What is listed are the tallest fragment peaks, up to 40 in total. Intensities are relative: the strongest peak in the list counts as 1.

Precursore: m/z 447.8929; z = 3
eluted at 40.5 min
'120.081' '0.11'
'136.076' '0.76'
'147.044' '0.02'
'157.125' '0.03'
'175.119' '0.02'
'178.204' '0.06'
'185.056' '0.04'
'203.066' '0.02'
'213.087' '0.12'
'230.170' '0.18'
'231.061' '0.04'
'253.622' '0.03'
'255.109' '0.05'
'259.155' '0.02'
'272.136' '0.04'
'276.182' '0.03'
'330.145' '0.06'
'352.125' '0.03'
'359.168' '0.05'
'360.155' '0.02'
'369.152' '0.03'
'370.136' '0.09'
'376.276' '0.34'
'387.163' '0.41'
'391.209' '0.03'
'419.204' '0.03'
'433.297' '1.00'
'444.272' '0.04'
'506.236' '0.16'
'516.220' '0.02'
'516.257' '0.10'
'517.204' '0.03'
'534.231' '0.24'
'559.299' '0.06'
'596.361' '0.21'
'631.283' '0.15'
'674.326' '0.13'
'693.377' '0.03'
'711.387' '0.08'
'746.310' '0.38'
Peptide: DDRFPDYGK(+229.16) [99%]
PTMs: a TMT 6/10/11-plex tag on K9
Elemental formula: C57[13C]4H89N14[15N]O19
Calculated mass: 1340.6564 Da
Precursor mass error: +0.4 ppm
Explained intensity: 87%
Backbone bonds with an ion: 7 of 8
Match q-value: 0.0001
Measured neutral mass: 1340.657 Da
Ions assigned: y(1) +K(+229.16) = 376.276; y(2) +G = 433.297; y(3) +Y = 596.361; y(4) +D = 711.387; b(2) +DD = 231.061; b(3) +R = 387.163; b(4) +F = 534.231; b(5) +P = 631.283; b(6) +D = 746.310; y(4)-H2O = 693.377; b(3)-H2O = 369.152; b(3)-NH3 = 370.136; b(4)-H2O = 516.220; b(4)-NH3 = 517.204; a(2) = 203.066; a(3) = 359.168; a(4) = 506.236; internal PD = 213.087; internal DR = 272.136; internal FPD = 360.155; internal DRF = 419.204; internal DRFP = 516.257; immonium F = 120.081; immonium Y = 136.076; intact tag = 230.170

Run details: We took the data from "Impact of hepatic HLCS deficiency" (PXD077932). The sample was sourced from Mus musculus. Conditions of this sample: run type: fraction series; material: liver; genotype: Hlcs floxed; time: 24 h fasted; tmt mix: eGFP-injected control and iCre-injected Hlcs liver knockout; fraction: 8. Protease used: trypsin. MS/MS on Orbitrap Fusion Lumos, fragmentation by HCD.